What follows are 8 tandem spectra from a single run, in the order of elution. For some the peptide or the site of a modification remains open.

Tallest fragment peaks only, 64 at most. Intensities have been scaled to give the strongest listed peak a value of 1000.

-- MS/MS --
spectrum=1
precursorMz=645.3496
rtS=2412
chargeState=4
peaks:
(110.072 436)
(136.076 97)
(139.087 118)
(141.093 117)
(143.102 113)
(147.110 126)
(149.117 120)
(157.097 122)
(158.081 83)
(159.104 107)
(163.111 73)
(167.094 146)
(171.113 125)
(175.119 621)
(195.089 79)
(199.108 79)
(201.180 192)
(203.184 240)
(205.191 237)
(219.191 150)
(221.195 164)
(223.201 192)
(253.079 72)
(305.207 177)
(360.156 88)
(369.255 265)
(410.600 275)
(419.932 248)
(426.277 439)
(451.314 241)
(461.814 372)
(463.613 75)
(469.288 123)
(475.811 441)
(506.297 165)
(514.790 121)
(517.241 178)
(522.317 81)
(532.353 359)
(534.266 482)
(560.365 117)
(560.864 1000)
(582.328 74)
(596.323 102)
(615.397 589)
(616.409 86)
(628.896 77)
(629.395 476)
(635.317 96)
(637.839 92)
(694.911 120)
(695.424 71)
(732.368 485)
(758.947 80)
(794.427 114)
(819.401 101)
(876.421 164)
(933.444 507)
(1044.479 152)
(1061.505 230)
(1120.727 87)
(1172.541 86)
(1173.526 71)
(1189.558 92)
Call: (+304.21)-K(+304.21)NVLGHMQQGGSPTPFDR picked at isotope +1
ID confidence: 0.99
Also possible: none close
PTMs: an iTRAQ 8-plex tag on the N-terminus and an iTRAQ 8-plex tag on K1 | Order not fixed by the main ion series: P15-D17
What each peak is:
| m/z | ion |
|---|---|
| 560.864 | b5(2+) |
| 175.119 | y1 |
| 933.444 | y9 |
| 732.368 | y6 |
| 534.266 | y4 |
| 629.395 | b6(2+) |
| 475.811 | b3(2+) |
| 426.277 | b2(2+) |
| 110.072 | Imm-H |
| 532.353 | b4(2+) |
| 369.255 | b1(2+) |
| 419.932 | b6(3+) |
| 1061.505 | y10 |
| 517.241 | y4-NH3 |
| 506.297 | b8(3+) |
| 876.421 | y8 |
| 1044.479 | y10-NH3 |
| 167.094 | int(GH-CO) |
| 171.113 | int(LG) |
| 694.911 | b7(2+) |
| 819.401 | y7 |
| 635.317 | y5 |
| 1189.558 | y11 |
| 360.156 | int(PFD) |
| 1120.727 | b5 |
| 1172.541 | y11-NH3 |
| 758.947 | b8(2+) |
| 199.108 | int(PT) |
| 195.089 | int(GH) |
| 463.613 | b7(3+) |

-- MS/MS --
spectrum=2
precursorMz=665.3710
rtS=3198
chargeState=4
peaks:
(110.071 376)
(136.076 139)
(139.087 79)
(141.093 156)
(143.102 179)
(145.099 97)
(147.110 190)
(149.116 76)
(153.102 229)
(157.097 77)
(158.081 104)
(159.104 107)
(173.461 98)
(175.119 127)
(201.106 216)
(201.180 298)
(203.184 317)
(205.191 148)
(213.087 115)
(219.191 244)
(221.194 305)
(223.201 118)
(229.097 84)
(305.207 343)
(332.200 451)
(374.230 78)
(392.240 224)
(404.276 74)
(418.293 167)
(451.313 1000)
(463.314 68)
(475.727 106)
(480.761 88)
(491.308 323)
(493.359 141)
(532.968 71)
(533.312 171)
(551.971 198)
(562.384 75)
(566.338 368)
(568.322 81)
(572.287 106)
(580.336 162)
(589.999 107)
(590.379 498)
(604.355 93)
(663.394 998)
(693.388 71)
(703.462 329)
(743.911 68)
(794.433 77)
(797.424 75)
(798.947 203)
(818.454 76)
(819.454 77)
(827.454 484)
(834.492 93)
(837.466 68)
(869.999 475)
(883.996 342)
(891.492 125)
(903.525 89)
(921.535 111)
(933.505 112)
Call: (+304.21)-SVVLMSHLGRPDGIPMPDK(+304.21) picked at isotope +1
ID confidence: 0.99
Also possible: none close
PTMs: an iTRAQ 8-plex tag on the N-terminus and an iTRAQ 8-plex tag on K19 | Order not fixed by the main ion series: H7-L8, G9-D12
What each peak is:
| m/z | ion |
|---|---|
| 451.313 | y1 |
| 663.394 | y3 |
| 590.379 | b3 |
| 827.454 | b13(2+) |
| 332.200 | y3(2+) |
| 110.071 | Imm-H |
| 566.338 | y2 |
| 883.996 | b14(2+) |
| 703.462 | b4 |
| 491.308 | b2 |
| 392.240 | b1 |
| 201.106 | int(PM-CO) |
| 798.947 | b12(2+) |
| 551.971 | b13(3+) |
| 891.492 | y5 |
| 213.087 | int(PD) |
| 921.535 | b6 |
| 834.492 | b5 |
| 903.525 | b6-H2O |
| 229.097 | int(PM) |
| 794.433 | y4 |
| 818.454 | b13-H2O(2+) |
| 562.384 | a3 |
| 532.968 | b12(3+) |
| 743.911 | y11(2+) |
| 463.314 | a2 |

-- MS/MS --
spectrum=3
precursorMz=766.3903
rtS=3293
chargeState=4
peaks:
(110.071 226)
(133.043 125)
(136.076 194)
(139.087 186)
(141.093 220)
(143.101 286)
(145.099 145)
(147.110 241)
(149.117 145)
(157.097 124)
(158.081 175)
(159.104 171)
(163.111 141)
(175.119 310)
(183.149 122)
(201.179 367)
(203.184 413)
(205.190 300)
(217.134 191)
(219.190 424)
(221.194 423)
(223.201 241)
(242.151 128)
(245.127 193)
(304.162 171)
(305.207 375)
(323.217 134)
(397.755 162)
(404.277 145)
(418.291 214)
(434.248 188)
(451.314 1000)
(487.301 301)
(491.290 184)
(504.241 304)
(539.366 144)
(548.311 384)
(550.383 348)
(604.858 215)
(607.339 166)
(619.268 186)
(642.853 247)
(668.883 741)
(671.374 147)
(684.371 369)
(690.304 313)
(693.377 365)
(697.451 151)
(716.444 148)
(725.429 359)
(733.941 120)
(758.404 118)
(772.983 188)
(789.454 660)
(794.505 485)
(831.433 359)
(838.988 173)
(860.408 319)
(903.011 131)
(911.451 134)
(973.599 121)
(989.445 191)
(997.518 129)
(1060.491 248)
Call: (+304.21)-EK(+304.21)DTMATFEC(+57.02)ETSEPFVK(+304.21) picked at isotope +1
ID confidence: 0.99
Also possible: none close
PTMs: an iTRAQ 8-plex tag on the N-terminus, an iTRAQ 8-plex tag on K2, carbamidomethylation on C10 and an iTRAQ 8-plex tag on K18 | Order not fixed by the main ion series: K2-D3, T4-M5, F8-E9, E11-E14
What each peak is:
| m/z | ion |
|---|---|
| 451.314 | y1 |
| 794.505 | y4 |
| 684.371 | b7-H2O(2+) |
| 693.377 | b7(2+) |
| 831.433 | b9(2+) |
| 550.383 | y2 |
| 642.853 | b6(2+) |
| 434.248 | b1 |
| 491.290 | b3(2+) |
| 607.339 | b5(2+) |
| 397.755 | y4(2+) |
| 697.451 | y3 |
| 911.451 | b10(2+) |
| 133.043 | Imm-C(cam) |
| 758.404 | b8-NH3(2+) |

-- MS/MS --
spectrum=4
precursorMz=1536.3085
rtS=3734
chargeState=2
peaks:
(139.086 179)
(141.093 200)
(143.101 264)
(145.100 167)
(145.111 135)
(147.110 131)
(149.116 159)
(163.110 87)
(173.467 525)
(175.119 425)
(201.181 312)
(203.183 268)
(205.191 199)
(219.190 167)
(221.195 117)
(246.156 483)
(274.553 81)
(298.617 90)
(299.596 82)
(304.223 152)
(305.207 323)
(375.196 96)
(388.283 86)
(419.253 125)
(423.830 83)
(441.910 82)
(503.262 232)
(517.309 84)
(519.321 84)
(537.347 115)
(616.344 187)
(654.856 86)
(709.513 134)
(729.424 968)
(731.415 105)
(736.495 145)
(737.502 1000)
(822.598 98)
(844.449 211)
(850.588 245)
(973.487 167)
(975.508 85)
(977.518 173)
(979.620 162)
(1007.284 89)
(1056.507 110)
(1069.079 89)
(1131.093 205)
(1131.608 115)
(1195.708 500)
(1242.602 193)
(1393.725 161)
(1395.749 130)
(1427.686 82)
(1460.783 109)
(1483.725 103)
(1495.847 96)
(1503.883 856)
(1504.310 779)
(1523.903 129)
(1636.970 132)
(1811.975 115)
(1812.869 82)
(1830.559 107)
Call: (+304.21)-K(+304.21)LETDISQIQGEM(+15.99)EDIIQEAR picked at isotope +1
ID confidence: 0.98
Also possible: none close
PTMs: an iTRAQ 8-plex tag on the N-terminus, an iTRAQ 8-plex tag on K1 and oxidation on M13 | Order not fixed by the main ion series: E3-D5, I6-Q8, Q10-M13
What each peak is:
| m/z | ion |
|---|---|
| 737.502 | b1 |
| 729.424 | y6 |
| 1195.708 | b5 |
| 246.156 | y2 |
| 175.119 | y1 |
| 850.588 | b2 |
| 503.262 | y4 |
| 844.449 | y7 |
| 1242.602 | y11-CH4SO |
| 616.344 | y5 |
| 973.487 | y8 |
| 709.513 | a1 |
| 1636.970 | b9 |
| 1523.903 | b8 |
| 822.598 | a2 |
| 375.196 | y3 |

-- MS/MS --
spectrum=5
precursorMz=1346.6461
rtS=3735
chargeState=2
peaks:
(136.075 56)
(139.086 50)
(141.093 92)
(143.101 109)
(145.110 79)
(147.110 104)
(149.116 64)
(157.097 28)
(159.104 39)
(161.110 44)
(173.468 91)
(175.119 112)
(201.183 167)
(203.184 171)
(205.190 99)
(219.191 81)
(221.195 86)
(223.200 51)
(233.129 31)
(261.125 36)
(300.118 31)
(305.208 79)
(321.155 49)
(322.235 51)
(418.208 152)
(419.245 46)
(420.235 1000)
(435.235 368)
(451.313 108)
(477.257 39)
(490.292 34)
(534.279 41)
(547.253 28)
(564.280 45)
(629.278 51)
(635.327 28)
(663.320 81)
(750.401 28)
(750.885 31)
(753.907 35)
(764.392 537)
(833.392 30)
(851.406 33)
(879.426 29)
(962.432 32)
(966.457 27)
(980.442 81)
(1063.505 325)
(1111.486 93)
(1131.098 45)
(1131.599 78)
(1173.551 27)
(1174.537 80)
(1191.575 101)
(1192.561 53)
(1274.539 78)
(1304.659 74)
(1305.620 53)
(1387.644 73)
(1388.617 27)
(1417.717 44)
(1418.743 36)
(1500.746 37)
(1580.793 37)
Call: (+304.21)-N(+0.98)GGETSEMYLIQPSDSIEPYR picked at isotope +1
ID confidence: 0.90
Also possible: none close
PTMs: an iTRAQ 8-plex tag on the N-terminus and deamidation on N1 | Order not fixed by the main ion series: T5-S6, S16-I17, P19-Y20
What each peak is:
| m/z | ion |
|---|---|
| 420.235 | b1 |
| 764.392 | y6 |
| 435.235 | y3 |
| 1063.505 | y9 |
| 418.208 | y3-NH3 |
| 175.119 | y1 |
| 1191.575 | y10 |
| 1111.486 | b8 |
| 980.442 | b7 |
| 663.320 | b4 |
| 1174.537 | y10-NH3 |
| 1274.539 | b9 |
| 1304.659 | y11 |
| 1387.644 | b10 |
| 136.075 | Imm-Y |
| 629.278 | int(PSDSIE) |
| 321.155 | y2-NH3 |
| 564.280 | y4 |
| 1417.717 | y12 |
| 534.279 | b3 |
| 477.257 | b2 |
| 1580.793 | y13 |
| 1500.746 | b11 |
| 261.125 | int(PY) |
| 851.406 | b6 |
| 962.432 | b7-H2O |
| 233.129 | int(PY-CO) |
| 300.118 | int(PSD) |
| 833.392 | b6-H2O |
| 879.426 | y7 |
| 547.253 | y4-NH3 |
| 635.327 | a4 |
| 1173.551 | y10-H2O |
| 966.457 | y8 |

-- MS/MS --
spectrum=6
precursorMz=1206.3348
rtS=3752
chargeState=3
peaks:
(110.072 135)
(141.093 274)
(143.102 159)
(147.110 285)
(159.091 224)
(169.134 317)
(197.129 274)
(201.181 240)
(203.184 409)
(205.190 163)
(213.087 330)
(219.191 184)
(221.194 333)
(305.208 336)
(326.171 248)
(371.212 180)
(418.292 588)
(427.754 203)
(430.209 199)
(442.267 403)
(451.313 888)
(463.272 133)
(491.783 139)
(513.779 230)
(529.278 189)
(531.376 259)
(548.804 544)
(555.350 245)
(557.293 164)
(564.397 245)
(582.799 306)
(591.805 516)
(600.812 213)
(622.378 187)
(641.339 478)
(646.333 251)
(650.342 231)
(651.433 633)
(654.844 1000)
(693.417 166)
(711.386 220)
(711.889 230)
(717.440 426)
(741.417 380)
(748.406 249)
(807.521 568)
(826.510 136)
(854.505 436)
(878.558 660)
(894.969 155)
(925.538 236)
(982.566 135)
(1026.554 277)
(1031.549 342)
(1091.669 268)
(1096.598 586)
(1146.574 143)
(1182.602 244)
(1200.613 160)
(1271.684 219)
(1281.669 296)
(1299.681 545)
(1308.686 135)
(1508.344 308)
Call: (+304.21)-HIADLAGNPDLVLPVPAFNVIN(+0.98)GGSHAGNK(+304.21)
ID confidence: 0.65
Also possible: (+304.21)-HIADLAGNPDLVLPVPAFNVINGGSHAGNK(+304.21) picked at isotope +1 (prob. 0.25)
What each peak is (best match):
| m/z | ion |
|---|---|
| 654.844 | b10(2+) |
| 451.313 | y1 |
| 1096.598 | b8 |
| 548.804 | b8(2+) |
| 854.505 | b5 |
| 442.267 | b1 |
| 741.417 | b4 |
| 1031.549 | y8 |
| 646.333 | b10-NH3(2+) |
| 326.171 | int(PDL) |
| 555.350 | b2 |
| 925.538 | b6 |
| 711.889 | b11(2+) 13C |
| 711.386 | b11(2+) |
| 427.754 | b5(2+) |
| 430.209 | int(PAFN) |
| 529.278 | int(PAFNV) |
| 622.378 | y3 |
| 371.212 | b4(2+) |
| 693.417 | y4 |
| 1146.574 | y9 |
| 491.783 | b7(2+) |
| 826.510 | a5 |
| 110.072 | Imm-H |
| 1308.686 | b10 |
| 982.566 | b7 |
| 463.272 | b6(2+) |

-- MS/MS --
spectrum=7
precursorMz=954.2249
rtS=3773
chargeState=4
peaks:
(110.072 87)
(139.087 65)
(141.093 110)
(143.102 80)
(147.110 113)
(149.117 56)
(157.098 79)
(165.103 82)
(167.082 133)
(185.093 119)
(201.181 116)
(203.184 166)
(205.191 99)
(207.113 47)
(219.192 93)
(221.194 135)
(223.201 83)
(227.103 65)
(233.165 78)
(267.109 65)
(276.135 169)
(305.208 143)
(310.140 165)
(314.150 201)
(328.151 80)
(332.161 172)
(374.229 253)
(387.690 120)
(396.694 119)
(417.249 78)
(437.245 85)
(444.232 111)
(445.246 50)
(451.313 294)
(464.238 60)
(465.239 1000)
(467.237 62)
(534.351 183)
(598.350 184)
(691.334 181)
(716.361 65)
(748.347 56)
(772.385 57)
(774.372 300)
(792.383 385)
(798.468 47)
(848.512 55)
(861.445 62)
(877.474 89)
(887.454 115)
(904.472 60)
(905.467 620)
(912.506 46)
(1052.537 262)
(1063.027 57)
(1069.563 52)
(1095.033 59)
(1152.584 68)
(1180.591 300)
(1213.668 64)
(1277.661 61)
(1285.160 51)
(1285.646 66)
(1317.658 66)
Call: (+304.21)-C(+57.02)PETLFQPSFIGMESAGIHETTYNSIM(+15.99)K(+304.21) picked at isotope +1
ID confidence: 0.90
Also possible: none close
PTMs: an iTRAQ 8-plex tag on the N-terminus, carbamidomethylation on C1, oxidation on M27 and an iTRAQ 8-plex tag on K28 | Order not fixed by the main ion series: P2-E3, S9-I11, G12-I18, H19-Y23, S25-I26
What each peak is:
| m/z | ion |
|---|---|
| 465.239 | b1 |
| 905.467 | b5 |
| 792.383 | b4 |
| 774.372 | b4-H2O |
| 1180.591 | b7 |
| 451.313 | y1 |
| 1052.537 | b6 |
| 314.150 | int(PSF-H2O) |
| 598.350 | y2 |
| 534.351 | y2-CH4SO |
| 691.334 | b3 |
| 332.161 | int(PSF) |
| 276.135 | int(FQ) |
| 310.140 | int(PET-H2O) |
| 167.082 | int(PS-H2O) |
| 185.093 | int(PS) |
| 887.454 | b5-H2O |
| 877.474 | a5 |
| 110.072 | Imm-H |
| 437.245 | a1 |
| 328.151 | int(PET) |
| 157.098 | int(PS-CO) |
| 267.109 | int(HE) |
| 227.103 | int(PE) |
| 716.361 | int(PETLFQ) |
| 1213.668 | y8-CH4SO |
| 1277.661 | b8 |
| 1095.033 | y17(2+) |
| 772.385 | y10(2+) |
| 1063.027 | y17-CH4SO(2+) |
| 848.512 | y5-CH4SO |
| 798.468 | y4 |
| 912.506 | y5 |

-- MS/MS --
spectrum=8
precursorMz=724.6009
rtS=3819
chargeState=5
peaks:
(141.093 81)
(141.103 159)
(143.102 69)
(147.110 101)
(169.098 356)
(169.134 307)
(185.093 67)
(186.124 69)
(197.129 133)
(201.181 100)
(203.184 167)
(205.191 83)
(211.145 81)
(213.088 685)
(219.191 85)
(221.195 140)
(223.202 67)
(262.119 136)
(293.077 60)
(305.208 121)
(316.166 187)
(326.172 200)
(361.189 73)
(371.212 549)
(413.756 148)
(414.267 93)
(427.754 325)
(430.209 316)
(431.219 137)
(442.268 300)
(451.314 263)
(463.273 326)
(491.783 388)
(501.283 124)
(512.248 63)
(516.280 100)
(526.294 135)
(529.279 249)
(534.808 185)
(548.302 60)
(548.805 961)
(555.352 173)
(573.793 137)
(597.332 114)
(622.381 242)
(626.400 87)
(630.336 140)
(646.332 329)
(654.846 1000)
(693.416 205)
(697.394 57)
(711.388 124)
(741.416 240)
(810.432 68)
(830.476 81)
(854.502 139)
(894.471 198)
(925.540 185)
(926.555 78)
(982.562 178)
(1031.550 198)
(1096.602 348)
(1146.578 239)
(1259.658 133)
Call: (+304.21)-HIADLAGNPDLVLPVPAFNVIN(+0.98)GGSHAGNK(+304.21) picked at isotope +2
ID confidence: 0.90
Also possible: none close
PTMs: an iTRAQ 8-plex tag on the N-terminus, deamidation on N22 and an iTRAQ 8-plex tag on K30 | Order not fixed by the main ion series: A3-D4, V12-V15, P16-A17, F18-V20, G23-S25, G28-N29
What each peak is:
| m/z | ion |
|---|---|
| 654.846 | b10(2+) |
| 548.805 | b8(2+) |
| 213.088 | int(PD) |
| 371.212 | b4(2+) |
| 491.783 | b7(2+) |
| 169.098 | int(PA) |
| 1096.602 | b8 |
| 646.332 | b10-NH3(2+) |
| 463.273 | b6(2+) |
| 427.754 | b5(2+) |
| 430.209 | int(PAFN) |
| 169.134 | int(PV-CO) |
| 442.268 | b1 |
| 451.314 | y1 |
| 529.279 | int(PAFNV) |
| 622.381 | y3 |
| 741.416 | b4 |
| 1146.578 | y9 |
| 693.416 | y4 |
| 326.172 | int(PDL) |
| 1031.550 | y8 |
| 894.471 | y15(2+) |
| 316.166 | int(PAF) |
| 925.540 | b6 |
| 982.562 | b7 |
| 555.352 | b2 |
| 141.103 | int(PA-CO) |
| 630.336 | y10(2+) |
| 854.502 | b5 |
| 573.793 | y9(2+) |
| 262.119 | int(FN) |
| 1259.658 | y10 |
| 197.129 | int(PV) |
| 711.388 | b11(2+) |
| 597.332 | b9(2+) |
| 516.280 | y8(2+) |
| 830.476 | y5 |
| 211.145 | int(LP) |
| 361.189 | int(FNV) |
| 810.432 | y13(2+) |
| 185.093 | int(PD-CO) |

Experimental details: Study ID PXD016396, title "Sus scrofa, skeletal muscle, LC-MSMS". The sample was sourced from Sus scrofa domesticus. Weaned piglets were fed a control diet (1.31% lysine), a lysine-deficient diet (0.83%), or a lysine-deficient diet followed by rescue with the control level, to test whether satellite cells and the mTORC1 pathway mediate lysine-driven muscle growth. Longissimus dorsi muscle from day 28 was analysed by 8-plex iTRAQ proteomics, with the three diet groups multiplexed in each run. Muscle lysed in SDS/urea buffer with PMSF, reduced with TCEP, alkylated with iodoacetamide, trypsin digested, iTRAQ 8-plex labelled, pooled and fractionated; nano-LC-MS/MS on an Orbitrap instrument. The sample: run type: fraction series; strain: Duroc x Landrace x Large White crossbred; material: longissimus dorsi skeletal muscle; multiplexed diets: control (1.31% lysine), lysine deficiency (0.83% lysine), lysine rescue, pooled reference; fraction: 8. Proteins were subjected to digestion with trypsin. The spectra come from Orbitrap Fusion, and fragmentation was by HCD.